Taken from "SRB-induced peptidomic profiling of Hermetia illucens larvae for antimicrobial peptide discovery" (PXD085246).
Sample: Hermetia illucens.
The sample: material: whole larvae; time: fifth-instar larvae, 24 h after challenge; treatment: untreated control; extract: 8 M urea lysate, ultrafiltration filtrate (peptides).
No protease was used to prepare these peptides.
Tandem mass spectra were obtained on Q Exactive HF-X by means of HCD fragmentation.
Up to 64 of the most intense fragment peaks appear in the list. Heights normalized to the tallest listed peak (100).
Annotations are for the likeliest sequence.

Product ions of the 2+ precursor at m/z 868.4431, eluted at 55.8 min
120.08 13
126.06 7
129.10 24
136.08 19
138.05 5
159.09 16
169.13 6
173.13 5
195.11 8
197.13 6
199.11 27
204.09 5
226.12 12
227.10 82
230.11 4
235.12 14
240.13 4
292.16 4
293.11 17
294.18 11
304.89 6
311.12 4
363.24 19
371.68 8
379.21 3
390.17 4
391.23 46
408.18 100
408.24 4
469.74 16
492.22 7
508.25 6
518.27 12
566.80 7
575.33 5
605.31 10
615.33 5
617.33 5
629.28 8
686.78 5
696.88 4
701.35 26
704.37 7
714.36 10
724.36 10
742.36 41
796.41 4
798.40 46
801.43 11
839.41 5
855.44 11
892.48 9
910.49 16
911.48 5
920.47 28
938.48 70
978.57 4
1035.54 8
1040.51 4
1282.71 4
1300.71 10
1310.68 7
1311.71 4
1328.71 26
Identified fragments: y3 (408.18), internal PE (227.10), b9 (938.48), internal PVPP (391.23), y7 (798.40), b7 (742.36), b9-18 (920.47), internal PE-28 (199.11), y6 (701.35), b13 (1328.71), Imm-Y (136.08), y2-18 (293.11), b9^2 (469.74), a9 (910.49), b2 (235.12), b10^2 (518.27), internal PVP (294.18), b7-18 (724.36), a7 (714.36), a13 (1300.71), internal PP (195.11), b6 (629.28), b10 (1035.54), b11^2 (566.80), b5 (492.22), internal PV-28 (169.13), internal PV (197.13), b8 (839.41), b12^2 (615.33), internal PPPVPE (617.33), y2 (311.12), internal PPP (292.16), y3-18 (390.17), internal GAHL (379.21)
Plausible peptides:
* HPEGAHLPVPPPVPEY 99%
PTMs: none; Formula: C82H118N20O22; Error: -0.8 ppm; Bond coverage: 11 of 15; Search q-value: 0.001; Order not shown by the fragments: H1-P2, E3-A5, E15-Y16